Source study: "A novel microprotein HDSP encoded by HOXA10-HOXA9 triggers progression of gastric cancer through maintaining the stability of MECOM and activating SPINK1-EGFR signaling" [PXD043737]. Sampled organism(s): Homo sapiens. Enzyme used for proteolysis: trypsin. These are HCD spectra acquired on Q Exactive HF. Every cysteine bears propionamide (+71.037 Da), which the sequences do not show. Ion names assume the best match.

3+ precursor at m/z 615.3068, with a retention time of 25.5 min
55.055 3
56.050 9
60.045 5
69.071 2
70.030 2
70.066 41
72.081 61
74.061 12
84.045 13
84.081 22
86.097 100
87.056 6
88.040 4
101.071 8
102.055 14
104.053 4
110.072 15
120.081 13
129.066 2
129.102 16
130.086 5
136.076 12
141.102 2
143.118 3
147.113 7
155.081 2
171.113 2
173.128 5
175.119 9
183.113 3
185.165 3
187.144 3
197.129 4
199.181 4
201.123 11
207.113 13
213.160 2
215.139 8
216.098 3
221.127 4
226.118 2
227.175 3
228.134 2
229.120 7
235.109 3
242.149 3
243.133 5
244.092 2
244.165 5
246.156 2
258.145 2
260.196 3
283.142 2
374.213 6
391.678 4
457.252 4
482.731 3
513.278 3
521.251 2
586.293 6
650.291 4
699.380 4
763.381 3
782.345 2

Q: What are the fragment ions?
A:
y1 +R: 175.119
y2 +A: 246.156
y4 +GA: 374.213
y5 +M[Oxidation]: 521.251
y6 +E: 650.291
y7 +L: 763.381
b2 +LD: 229.120
b7: 782.345
b7²⁺: 391.678
y5-CH4SO: 457.252
y6-CH4SO: 586.293
y7-CH4SO: 699.380
b9-H2O²⁺: 482.731
a2: 201.123
int GA-CO: 101.071
int GA: 129.066
int VL-CO: 185.165
int VL: 213.160
int LE-CO: 215.139
int LE: 243.133
imm. P: 70.066
imm. V: 72.081
imm. T: 74.061
imm. E-H2O: 84.045
imm. L/I: 86.097
imm. D: 88.040
imm. E: 102.055
imm. M: 104.053
imm. H: 110.072

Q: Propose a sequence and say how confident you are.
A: {"LDTHPAM[Oxidation]VTVLEM[Oxidation]GAAR": "99%"}

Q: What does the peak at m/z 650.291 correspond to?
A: Peak m/z 650.291 -> y6: the last 6 residues (EMGAAR), charge 1+.

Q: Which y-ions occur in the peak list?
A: y1, y2, y4, y5, y6 and y7.